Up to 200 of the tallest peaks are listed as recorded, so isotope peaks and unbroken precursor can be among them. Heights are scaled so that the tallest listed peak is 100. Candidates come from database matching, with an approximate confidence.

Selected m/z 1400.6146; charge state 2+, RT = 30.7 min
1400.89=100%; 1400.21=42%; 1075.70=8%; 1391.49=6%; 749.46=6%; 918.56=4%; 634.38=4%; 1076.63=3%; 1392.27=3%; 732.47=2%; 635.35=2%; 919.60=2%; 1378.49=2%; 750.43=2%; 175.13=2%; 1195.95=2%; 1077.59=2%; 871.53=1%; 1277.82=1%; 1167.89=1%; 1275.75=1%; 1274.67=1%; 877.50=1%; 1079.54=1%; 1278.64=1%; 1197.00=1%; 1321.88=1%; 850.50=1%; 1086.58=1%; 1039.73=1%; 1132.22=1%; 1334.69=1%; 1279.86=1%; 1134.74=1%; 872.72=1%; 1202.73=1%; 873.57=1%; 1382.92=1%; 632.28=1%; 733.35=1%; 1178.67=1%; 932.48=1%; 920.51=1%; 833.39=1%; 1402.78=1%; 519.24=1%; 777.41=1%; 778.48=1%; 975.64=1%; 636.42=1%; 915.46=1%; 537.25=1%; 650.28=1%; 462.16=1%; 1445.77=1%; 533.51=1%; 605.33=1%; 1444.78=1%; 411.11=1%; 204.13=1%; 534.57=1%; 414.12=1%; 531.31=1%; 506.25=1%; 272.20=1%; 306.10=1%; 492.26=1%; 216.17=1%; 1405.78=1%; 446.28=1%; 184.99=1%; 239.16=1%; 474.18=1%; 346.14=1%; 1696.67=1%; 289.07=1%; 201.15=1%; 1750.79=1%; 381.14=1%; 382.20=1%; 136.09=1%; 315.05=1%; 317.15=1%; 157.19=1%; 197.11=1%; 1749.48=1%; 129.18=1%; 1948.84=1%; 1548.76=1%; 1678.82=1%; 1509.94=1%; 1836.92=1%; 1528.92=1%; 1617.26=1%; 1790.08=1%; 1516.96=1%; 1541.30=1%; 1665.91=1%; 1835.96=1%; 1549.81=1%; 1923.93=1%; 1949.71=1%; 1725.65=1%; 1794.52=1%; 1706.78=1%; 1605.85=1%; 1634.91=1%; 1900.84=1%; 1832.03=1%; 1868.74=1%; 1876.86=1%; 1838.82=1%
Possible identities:
1) SQTDTEGNVTAESSSAGVSMEPSHYTK | very likely, 90%
Theoretical neutral mass: 2799.2141 Da; Precursor error: +0.2 ppm; Protein match: Neuron navigator 2 (Nav2, V9GXT3); Residues: 624-650; Neutral mass: 2799.215 Da; Stretches of unproven order: S1-Q2, D4-T5, E6-N8, T10-A11, E12-G17, S19-E21, P22-H24, Y25-K27
Peaks accounted for:
p-H2O 2+ 1391.49
a6 634.38
y6 732.47
y9 1079.54
b11-H2O 1086.58
y22 2+ 1134.74
y6 isotope 733.35
y10 1178.67
b9 932.48
b8 833.39
b9-NH3 915.46
b5 533.51
y3 411.11
b4-H2O 414.12
y4-NH3 531.31
b2 216.17
y16 1696.67
a3 289.07
y17-NH3 1750.79
immonium Y 136.09
b3 317.15
y1-H2O 129.18
y16-H2O 1678.82

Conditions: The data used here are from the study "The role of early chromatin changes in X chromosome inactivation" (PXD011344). Material from Mus musculus was analysed. The study examines the order of chromatin and transcription changes during X chromosome loss of activity, induced by doxycycline-driven Xist expression in female mouse embryonic stem cells. To find HDAC3 interaction partners, anti-FLAG immunoprecipitations from endogenously 3xFLAG-tagged HDAC3 cells were compared with untagged parental cells by label-free mass spectrometry, in five replicates each. The sample: strain: TX1072 female embryonic stem cell line or derived clone; material: embryonic stem cell nuclear extract; extract: anti-FLAG immunoprecipitation, on-bead digest. The protease here was trypsin. Note that the data were acquired on Orbitrap Fusion with HCD fragmentation. Fragment m/z values are accurate only to about 0.5.